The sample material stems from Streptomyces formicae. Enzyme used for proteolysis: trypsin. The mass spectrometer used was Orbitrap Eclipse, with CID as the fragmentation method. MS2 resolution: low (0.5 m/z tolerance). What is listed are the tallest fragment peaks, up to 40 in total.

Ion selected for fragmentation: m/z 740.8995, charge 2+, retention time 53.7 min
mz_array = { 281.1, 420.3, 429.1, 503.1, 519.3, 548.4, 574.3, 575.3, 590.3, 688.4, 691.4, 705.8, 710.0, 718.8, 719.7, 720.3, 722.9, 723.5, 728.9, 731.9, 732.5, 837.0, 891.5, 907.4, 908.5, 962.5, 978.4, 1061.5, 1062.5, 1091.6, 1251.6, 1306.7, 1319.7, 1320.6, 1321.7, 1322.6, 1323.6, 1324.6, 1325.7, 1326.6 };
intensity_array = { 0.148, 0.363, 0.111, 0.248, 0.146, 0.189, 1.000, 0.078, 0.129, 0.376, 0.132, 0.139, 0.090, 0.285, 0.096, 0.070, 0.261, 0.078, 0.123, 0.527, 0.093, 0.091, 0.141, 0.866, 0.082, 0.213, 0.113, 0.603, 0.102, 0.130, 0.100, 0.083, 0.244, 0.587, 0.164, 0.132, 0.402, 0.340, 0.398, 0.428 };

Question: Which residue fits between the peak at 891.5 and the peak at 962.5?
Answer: Observed 71.0, residue mass 71.0, matched to alanine (A).

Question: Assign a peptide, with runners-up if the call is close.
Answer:
1) (+304.21)-DVATTDALTGGR [99%]

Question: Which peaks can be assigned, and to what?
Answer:
ion	m/z
y6	574.3
y9 +TTD	891.5
y10 +A	962.5
y11 +V	1061.5
b1 +(+304.21)-D	420.3
b2 +V	519.3
b3 +A	590.3
b4 +T	691.4
b6 +TD	907.4
b7 +A	978.4
b8 +L	1091.6
b11 +TGG	1306.7
p-H2O 2+	731.9
y6 M+1	575.3
b6 M+1	908.5
y11 M+1	1062.5

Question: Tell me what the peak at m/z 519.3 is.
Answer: m/z 519.3 = b2; the first 2 residues (DV), charge 1+.

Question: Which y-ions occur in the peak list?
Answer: y6, y9, y10 and y11.

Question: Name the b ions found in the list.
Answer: b1, b2, b3, b4, b6, b7, b8 and b11.

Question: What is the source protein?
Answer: Putative Rif11-like protein (KY5_0391, A0A291Q103), residues 80 to 91.